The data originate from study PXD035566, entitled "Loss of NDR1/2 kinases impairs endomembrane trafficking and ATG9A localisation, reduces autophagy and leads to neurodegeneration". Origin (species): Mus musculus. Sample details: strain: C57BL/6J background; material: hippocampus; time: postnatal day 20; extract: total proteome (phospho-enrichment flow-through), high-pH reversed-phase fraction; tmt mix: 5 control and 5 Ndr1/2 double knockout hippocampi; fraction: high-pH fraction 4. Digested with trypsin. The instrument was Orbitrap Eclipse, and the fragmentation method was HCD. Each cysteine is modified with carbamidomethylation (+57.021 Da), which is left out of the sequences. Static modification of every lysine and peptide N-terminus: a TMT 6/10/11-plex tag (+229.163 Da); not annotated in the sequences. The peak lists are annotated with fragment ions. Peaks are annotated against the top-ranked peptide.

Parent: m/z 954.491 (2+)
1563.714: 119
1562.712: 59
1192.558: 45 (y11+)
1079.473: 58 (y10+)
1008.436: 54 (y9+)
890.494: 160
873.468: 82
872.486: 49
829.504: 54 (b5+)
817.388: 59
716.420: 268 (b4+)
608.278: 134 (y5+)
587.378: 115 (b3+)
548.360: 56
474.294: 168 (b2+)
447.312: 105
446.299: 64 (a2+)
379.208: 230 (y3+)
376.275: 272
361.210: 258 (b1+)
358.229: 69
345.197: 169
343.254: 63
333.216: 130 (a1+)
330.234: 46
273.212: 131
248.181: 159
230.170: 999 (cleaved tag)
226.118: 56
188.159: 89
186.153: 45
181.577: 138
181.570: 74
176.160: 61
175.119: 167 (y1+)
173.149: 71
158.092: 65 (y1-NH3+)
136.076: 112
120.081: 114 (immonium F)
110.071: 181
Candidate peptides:
#1 MILEIAPTSDNDFGR | almost certain
Monoisotopic mass: 1906.9662 Da | Share of listed intensity explained: 55% | From protein: Neural cell adhesion molecule 2 (Ncam2, O35136) | Position in protein: 458-472 | Organism: Mus musculus | Residues the ladder does not order: P7-D10, N11-D12, F13-G14